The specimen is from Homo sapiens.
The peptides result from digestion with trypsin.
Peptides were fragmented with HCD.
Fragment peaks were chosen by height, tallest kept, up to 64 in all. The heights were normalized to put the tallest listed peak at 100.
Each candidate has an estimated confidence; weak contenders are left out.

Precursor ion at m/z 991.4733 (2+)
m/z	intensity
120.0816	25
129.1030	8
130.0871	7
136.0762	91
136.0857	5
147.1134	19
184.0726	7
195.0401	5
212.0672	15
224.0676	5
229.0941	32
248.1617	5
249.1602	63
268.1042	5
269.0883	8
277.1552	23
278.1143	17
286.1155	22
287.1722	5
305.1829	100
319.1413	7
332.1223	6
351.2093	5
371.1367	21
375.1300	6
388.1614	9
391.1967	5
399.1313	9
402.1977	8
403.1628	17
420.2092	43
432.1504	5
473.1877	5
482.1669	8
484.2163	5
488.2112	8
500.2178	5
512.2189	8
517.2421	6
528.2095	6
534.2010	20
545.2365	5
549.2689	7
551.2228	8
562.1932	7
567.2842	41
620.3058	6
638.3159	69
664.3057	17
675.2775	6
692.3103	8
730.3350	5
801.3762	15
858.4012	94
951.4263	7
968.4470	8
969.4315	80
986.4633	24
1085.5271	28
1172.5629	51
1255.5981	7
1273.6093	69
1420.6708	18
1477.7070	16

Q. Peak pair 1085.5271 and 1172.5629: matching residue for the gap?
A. The gap amounts to 87.0358; the matching residue is serine (S) at residue mass 87.0320.

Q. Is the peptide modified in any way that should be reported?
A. Yes, deamidation on N15.

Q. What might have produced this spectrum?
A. {"LYNNGFTSVQGYAFN[Deamidated]GTK": "high"}

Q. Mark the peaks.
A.
- y1, 147.1134
- y2, 248.1617
- y3, 305.1829
- y4, 420.2092
- y5, 567.2842
- y6, 638.3159
- y7, 801.3762
- y8, 858.4012
- y9, 986.4633
- y10, 1085.5271
- y11, 1172.5629
- y12, 1273.6093
- y13, 1420.6708
- y14, 1477.7070
- b2, 277.1552
- b3, 391.1967
- y1-H2O, 129.1030
- y1-NH3, 130.0871
- y3-H2O, 287.1722
- y4-H2O, 402.1977
- y5-H2O, 549.2689
- y6-H2O, 620.3058
- y9-H2O, 968.4470
- y9-NH3, 969.4315
- y12-H2O, 1255.5981
- b4-NH3, 488.2112
- b5-NH3, 545.2365
- b6-NH3, 692.3103
- a2, 249.1602
- internal NN, 229.0941
- internal YN, 278.1143
- internal NNG, 286.1155
- internal NGF, 319.1413
- imm. F, 120.0816
- imm. Y, 136.0762

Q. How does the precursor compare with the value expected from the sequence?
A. Since the calculated m/z is 991.4682, the error works out to +5.2 ppm.

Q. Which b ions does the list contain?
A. b2 and b3.